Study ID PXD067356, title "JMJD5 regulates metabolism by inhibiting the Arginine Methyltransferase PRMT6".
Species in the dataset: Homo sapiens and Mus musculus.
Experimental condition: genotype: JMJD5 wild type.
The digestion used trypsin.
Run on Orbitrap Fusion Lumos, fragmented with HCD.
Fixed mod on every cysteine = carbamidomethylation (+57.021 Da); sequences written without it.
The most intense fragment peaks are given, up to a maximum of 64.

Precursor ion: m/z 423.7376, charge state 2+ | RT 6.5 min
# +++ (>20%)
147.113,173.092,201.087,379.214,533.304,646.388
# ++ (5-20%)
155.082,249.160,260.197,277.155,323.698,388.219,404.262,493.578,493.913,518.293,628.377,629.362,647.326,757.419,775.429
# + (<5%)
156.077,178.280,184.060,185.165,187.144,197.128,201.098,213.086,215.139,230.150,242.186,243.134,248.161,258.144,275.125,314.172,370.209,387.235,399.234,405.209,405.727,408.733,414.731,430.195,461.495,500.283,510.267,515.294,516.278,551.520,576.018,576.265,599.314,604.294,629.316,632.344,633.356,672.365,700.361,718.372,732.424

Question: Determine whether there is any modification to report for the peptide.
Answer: None to report.

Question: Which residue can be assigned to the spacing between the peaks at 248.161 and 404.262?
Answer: The gap equals 156.101 and corresponds to arginine (R), which has a residue mass of 156.101.

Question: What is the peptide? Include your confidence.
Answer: AELERTK
Estimated confidence: secure, 99%
Also possible: nothing close

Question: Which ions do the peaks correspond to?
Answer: 147.113 y1; 173.092 a2; 201.087 b2; 215.139 internal EL-CO; 230.150 y2-H2O; 243.134 internal EL; 248.161 y2; 314.172 b3; 323.698 y5 2+; 379.214 y6-H2O 2+; 387.235 y3-NH3; 388.219 y6 2+; 399.234 internal LER; 404.262 y3; 414.731 p-H2O 2+; 500.283 internal LERT; 515.294 y4-H2O; 516.278 y4-NH3; 533.304 y4; 599.314 b5; 628.377 y5-H2O; 629.362 y5-NH3; 646.388 y5; 672.365 a6; 700.361 b6; 757.419 y6-H2O; 775.429 y6

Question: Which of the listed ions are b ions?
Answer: b2, b3, b5 and b6.